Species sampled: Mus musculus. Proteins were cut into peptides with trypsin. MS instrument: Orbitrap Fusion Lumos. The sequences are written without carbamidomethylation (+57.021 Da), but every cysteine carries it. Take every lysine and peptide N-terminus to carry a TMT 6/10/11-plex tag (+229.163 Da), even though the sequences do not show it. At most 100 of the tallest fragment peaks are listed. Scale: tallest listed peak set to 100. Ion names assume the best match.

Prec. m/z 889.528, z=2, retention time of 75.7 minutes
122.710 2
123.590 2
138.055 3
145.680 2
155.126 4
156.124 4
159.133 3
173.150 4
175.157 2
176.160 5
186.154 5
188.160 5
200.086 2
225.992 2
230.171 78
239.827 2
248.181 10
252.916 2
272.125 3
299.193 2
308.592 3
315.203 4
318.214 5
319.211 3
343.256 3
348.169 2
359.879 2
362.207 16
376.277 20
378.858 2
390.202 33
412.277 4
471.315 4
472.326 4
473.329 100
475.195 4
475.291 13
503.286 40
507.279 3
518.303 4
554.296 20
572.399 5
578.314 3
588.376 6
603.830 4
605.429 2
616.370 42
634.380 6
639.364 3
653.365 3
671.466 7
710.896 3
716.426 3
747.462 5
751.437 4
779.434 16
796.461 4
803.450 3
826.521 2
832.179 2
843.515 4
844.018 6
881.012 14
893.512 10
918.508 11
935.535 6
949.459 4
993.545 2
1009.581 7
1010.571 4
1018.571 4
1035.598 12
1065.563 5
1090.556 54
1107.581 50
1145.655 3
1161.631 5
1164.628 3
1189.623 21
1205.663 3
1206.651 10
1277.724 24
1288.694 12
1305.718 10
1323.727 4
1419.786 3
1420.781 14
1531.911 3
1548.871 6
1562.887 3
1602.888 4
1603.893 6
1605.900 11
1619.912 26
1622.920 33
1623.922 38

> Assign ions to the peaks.
y(1) at 376.277; y(2) at 473.329; y(3) at 572.399; y(4) at 671.466; y(6) at 843.515; b(1) at 390.202; b(2) at 503.286; b(3) at 616.370; b(4) at 779.434; b(5) at 935.535; b(7) at 1107.581; b(7)^2+ at 554.296; b(8) at 1206.651; b(8)^2+ at 603.830; b(9) at 1305.718; b(9)^2+ at 653.365; y(8)-17 at 1145.655; b(5)-17 at 918.508; b(7)-17 at 1090.556; b(8)-17 at 1189.623; b(9)-17 at 1288.694; a(1) at 362.207; a(2) at 475.291; a(3) at 588.376; a(4) at 751.437; a(9) at 1277.724; prec-17^2+ at 881.012; int(GDV) at 272.125; tag ion at 230.171

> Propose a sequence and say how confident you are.
CLLYRGDVVPK
Reliability: 99%

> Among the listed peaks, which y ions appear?
y1, y2, y3, y4 and y6.

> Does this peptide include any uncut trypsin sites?
Yes, 1; the enzyme did not cut after R5.

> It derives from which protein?
Tubulin alpha chain-like 3 (Tubal3, Q3UX10), residues 323 to 333; it is shared, with other genes numbering 4.

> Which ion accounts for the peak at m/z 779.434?
Identity of m/z 779.434: b(4) - the first 4 residues (CLLY), charge 1+.